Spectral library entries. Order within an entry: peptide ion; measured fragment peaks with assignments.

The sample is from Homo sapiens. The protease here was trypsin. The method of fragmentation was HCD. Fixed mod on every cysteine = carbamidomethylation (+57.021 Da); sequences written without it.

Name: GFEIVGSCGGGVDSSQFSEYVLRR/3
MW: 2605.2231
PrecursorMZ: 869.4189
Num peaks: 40
101.071 3 Imm-Q
120.081 11 Imm-F
134.993 2
136.076 3 Imm-Y
175.119 3 y1+
177.102 18 a2+
183.150 2
185.165 3
205.097 26 b2+
211.470 6
215.139 4 EI-CO internal
240.098 3
243.134 4 EI internal
257.124 3
334.140 32 b3+
419.229 6 a4+
433.208 4
447.224 15 b4+
518.297 4 a5+
546.292 4 b5+
686.355 11 y11++
720.676 3
743.868 3 y12++
751.353 11
761.849 3
821.912 3 y14++
822.417 3 y14++ 13C
850.423 4 y15++
850.926 5 y15++ 13C
878.935 15 y16++
958.951 12 y17++
959.452 16 y17++ 13C
1002.466 17 y18++
1021.971 6 y19-H2O++
1030.977 100 y19++
1072.005 4 y20-NH3++
1080.511 54 y20++
1137.054 9 y21++
1137.555 14 y21++ 13C
1201.575 3 y22++
P(correct): 0.99